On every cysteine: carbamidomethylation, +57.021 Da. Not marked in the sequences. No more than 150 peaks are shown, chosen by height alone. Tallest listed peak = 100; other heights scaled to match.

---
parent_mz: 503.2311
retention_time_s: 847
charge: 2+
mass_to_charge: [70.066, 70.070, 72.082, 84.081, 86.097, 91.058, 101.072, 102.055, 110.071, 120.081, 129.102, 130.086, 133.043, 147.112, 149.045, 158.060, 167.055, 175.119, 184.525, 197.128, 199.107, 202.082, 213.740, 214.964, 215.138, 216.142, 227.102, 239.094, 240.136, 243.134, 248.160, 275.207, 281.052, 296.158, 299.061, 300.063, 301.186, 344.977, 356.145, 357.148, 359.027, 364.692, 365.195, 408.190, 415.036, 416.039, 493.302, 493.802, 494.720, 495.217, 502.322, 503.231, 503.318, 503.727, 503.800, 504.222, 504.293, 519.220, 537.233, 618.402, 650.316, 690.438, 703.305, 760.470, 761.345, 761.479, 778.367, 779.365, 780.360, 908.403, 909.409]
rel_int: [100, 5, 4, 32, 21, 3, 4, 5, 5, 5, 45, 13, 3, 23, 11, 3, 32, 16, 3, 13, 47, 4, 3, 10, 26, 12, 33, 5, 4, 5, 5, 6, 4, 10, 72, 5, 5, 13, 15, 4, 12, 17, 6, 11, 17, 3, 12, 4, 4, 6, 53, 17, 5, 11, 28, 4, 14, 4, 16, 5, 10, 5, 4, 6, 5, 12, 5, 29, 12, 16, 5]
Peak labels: 147.112 = y1 +K; 248.160 = y2 +T; 408.190 = y3 +C; 537.233 = y4 +E; 650.316 = y5 +I; 779.365 = y6 +E; 908.403 = y7 +E; 227.102 = b2 +PE; 356.145 = b3 +E; 129.102 = y1-H2O; 130.086 = y1-NH3; 519.220 = y4-H2O; 761.345 = y6-H2O; 199.107 = a2; 494.720 = p-NH3^2; 503.231 = p^2; 215.138 = internal-EI-CO; 243.134 = internal-EI; 70.066 = Imm-P; 84.081 = Imm-K-NH3; 86.097 = Imm-L/I; 102.055 = Imm-E; 133.043 = Imm-C(cam); 357.148 = b3 iso1; 909.409 = y7 iso1
Proposed peptide: PEEIECTK [near certain, 99%]
Calculated mass: 1004.4485 Da
Precursor error: -0.8 ppm
Matched intensity: 50%
Cleavages seen: 7 of 7
Source protein: Beta-2-glycoprotein 1 (APOH, P02749)
Residues: 243-250
Protein's organism: Homo sapiens
Measured neutral mass: 1004.448 Da
Peptide ends: one end was not made by the enzyme

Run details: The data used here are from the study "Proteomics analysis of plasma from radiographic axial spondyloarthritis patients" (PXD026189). The material is from Homo sapiens. Proteins were digested with trypsin. The measurements were made on Q Exactive HF.